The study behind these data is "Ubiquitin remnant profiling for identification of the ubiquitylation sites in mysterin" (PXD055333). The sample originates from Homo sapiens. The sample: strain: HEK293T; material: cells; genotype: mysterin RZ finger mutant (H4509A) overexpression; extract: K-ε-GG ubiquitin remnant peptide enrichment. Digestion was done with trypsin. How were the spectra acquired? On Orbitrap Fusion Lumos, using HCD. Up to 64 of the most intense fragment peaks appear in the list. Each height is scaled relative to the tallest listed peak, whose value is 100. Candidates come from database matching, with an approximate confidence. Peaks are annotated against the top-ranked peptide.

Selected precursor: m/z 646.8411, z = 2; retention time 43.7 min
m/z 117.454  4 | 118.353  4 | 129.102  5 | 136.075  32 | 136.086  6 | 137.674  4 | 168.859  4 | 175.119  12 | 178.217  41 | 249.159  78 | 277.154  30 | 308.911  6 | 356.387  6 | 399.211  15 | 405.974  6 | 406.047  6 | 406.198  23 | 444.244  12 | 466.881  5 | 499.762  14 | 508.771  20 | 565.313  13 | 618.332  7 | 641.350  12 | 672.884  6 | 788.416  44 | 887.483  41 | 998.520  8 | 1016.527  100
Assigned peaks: 175.119 y1, 399.211 y3, 641.350 y4, 788.416 y5, 887.483 y6, 444.244 y6++, 1016.527 y7, 508.771 y7++, 565.313 y8++, 277.154 b2, 406.198 b3, 998.520 y7-H2O, 499.762 y7-H2O++, 249.159 a2, 136.075 Imm-Y
Candidate peptides:
* YIEVFK(gg)SHR	99%
Formula: C59H89N17O16
Share of listed intensity explained: 80%
Bonds covered: 7 of 8
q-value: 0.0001
Order not shown by the fragments: S7-H8